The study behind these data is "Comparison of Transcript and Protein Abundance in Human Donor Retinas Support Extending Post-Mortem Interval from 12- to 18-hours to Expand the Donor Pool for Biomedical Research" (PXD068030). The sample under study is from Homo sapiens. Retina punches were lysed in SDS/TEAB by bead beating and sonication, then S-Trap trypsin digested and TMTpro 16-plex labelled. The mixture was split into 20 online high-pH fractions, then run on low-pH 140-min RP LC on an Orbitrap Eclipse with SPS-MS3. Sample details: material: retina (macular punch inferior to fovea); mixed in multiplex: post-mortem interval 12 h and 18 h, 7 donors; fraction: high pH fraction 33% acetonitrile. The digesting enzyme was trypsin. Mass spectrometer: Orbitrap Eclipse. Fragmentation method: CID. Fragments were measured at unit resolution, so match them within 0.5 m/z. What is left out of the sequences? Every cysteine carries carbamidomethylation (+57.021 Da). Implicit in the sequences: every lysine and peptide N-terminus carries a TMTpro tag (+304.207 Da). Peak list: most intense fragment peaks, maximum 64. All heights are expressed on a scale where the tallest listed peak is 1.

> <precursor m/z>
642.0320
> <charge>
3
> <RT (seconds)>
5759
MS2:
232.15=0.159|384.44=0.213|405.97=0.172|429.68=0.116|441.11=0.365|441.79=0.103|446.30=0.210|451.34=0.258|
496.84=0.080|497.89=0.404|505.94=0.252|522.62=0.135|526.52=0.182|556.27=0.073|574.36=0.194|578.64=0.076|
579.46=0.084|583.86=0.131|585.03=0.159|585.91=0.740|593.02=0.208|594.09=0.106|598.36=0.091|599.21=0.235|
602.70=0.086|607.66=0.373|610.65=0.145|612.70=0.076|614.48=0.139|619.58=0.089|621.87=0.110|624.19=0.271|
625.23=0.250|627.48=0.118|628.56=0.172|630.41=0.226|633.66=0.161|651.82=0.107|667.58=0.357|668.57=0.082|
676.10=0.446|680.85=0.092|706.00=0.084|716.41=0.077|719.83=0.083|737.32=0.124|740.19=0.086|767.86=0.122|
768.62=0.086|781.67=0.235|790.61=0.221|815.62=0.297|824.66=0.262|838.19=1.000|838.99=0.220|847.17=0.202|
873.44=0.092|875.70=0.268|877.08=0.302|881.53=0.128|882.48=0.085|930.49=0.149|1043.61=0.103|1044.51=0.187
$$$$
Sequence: GYTLAALGDLAQTLGR
Conf.: almost certain
Mods: only the fixed ones; Molecular formula: C79[13C]7H143N21[15N]2O26; Bond coverage: 9 of 15; Protein match: Zinc finger HIT domain-containing protein 2 (ZNHIT2, Q9UHR6); Position in protein: 304-319; Species: Homo sapiens; Residues the ladder does not order: G1-A6, L10-A11
Peak identities: {"838.19": "b14-H2O²⁺", "676.10": "b11²⁺", "497.89": "b7²⁺", "875.70": "b15²⁺", "790.61": "b13²⁺", "446.30": "y4", "847.17": "b14²⁺", "574.36": "y5", "526.52": "b8²⁺", "232.15": "y2", "930.49": "y9", "522.62": "y10²⁺", "583.86": "b9²⁺", "881.53": "b6", "1043.61": "y10", "873.44": "y8", "598.36": "a3", "740.19": "b12²⁺", "882.48": "b6 isotope", "556.27": "y5-H2O"}